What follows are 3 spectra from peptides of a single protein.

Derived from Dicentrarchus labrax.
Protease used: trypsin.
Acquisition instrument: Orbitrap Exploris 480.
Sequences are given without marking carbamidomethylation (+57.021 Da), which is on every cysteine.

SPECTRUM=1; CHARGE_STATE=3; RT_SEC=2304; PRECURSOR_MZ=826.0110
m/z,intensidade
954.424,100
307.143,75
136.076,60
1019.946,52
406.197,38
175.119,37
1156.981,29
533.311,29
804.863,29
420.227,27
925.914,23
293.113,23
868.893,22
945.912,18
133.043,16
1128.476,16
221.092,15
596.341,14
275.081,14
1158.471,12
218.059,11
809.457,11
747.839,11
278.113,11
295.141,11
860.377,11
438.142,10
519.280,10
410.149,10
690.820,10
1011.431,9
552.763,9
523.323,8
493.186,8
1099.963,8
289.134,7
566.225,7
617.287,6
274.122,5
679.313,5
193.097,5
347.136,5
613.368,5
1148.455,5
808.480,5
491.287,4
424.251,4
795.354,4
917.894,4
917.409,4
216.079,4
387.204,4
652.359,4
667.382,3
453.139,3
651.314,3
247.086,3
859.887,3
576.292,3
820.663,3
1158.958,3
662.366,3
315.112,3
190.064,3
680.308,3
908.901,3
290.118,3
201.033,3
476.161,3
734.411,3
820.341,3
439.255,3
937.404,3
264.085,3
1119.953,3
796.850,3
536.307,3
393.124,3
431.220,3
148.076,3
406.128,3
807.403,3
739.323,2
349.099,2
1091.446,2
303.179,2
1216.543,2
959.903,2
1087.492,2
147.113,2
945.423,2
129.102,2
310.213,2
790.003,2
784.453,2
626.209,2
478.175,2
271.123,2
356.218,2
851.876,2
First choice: YGGCMGNQNNFENERECLQR (confidence 0.99)
Annotated peaks:
C(cam) immonium	133.043
Y immonium	136.076
y1	175.119
internal-GC-CO	190.064
a2	193.097
internal-GC	218.059
b2	221.092
internal-CL	274.122
internal-GGC	275.081
b3	278.113
y2	303.179
internal-GCM	349.099
a4	410.149
y6++	431.220
b4	438.142
y8++	552.763
y4	576.292
y9++	617.287
b6	626.209
y10++	690.820
y11-NH3++	739.323
y11++	747.839
y12++	804.863
precursor-NH3+++	820.341
y13-H2O++	859.887
y13-NH3++	860.377
y13++	868.893
y14-NH3++	917.409
y14++	925.914
y15-H2O++	945.423
y15-NH3++	945.912
y15++	954.424
y16-NH3++	1011.431
y16++	1019.946
y8-NH3	1087.492
y17-NH3++	1091.446
y17++	1099.963
y18-NH3++	1119.953
y18++	1128.476
y19++	1156.981
y9-NH3	1216.543

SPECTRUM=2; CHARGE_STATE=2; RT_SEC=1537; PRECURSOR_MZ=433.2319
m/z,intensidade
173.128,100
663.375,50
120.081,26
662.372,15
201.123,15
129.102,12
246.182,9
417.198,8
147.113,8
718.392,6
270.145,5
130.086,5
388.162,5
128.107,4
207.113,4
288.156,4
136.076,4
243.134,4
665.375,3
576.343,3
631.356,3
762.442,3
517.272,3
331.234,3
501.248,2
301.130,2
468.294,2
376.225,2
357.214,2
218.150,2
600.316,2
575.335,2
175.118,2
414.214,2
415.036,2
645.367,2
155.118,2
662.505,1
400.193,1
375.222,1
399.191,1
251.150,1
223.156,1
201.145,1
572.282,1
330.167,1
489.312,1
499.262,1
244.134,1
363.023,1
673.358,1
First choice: FSYHIAK (confidence 0.99)
Annotated peaks:
F immonium	120.081
y1-H2O	129.102
y1-NH3	130.086
Y immonium	136.076
y1	147.113
y2-NH3	201.123
a2	207.113
y2	218.150
y3	331.234
internal-SYH	388.162
internal-YHI	414.214
y4	468.294
internal-SYHI	501.248
y5	631.356
y6	718.392

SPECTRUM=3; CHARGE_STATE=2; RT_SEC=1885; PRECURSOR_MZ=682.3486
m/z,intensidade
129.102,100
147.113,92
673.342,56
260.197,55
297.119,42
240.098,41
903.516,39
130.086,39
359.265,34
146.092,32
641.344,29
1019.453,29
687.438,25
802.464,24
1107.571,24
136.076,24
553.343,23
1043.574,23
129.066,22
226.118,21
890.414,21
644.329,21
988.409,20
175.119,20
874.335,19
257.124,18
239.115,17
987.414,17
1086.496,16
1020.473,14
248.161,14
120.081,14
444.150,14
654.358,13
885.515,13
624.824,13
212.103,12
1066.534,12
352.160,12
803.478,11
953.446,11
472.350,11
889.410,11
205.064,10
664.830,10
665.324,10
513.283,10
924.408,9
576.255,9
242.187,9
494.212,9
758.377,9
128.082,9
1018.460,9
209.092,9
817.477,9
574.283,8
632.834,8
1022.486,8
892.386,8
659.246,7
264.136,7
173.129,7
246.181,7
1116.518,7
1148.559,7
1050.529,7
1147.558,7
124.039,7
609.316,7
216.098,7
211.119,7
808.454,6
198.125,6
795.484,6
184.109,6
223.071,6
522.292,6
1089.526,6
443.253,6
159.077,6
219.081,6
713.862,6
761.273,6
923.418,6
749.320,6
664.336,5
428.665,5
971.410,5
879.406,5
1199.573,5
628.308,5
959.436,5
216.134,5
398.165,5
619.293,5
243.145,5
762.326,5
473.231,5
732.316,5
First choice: QQGM(ox)TDTNIVIK (confidence 0.99)
Annotated peaks:
y1-H2O	129.102
y1-NH3	130.086
y1	147.113
internal-GM(ox)	205.064
internal-TN	216.098
b2-H2O	239.115
b2-NH3	240.098
y2-H2O	242.187
b2	257.124
y2	260.197
b3-NH3	297.119
y3	359.265
y8-H2O++	443.253
b4-NH3	444.150
y4	472.350
y11-H2O++	609.316
b6-H2O	659.246
precursor-H2O++	673.342
y6	687.438
b7-NH3	761.273
y7	802.464
b8-H2O	874.335
y8	903.516
b9-H2O	987.414
b9-NH3	988.409
y10-CH4SO	1043.574
b10-H2O	1086.496
y10	1107.571
b11-H2O	1199.573

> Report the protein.
Protein AMBP (LOC127370529, A0A8P4GKL5).

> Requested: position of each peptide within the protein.
FSYHIAK (107-113), QQGMTDTNIVIK (171-182), YGGCMGNQNNFENERECLQR (267-286).

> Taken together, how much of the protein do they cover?
39 of 356 amino acid residues (11%).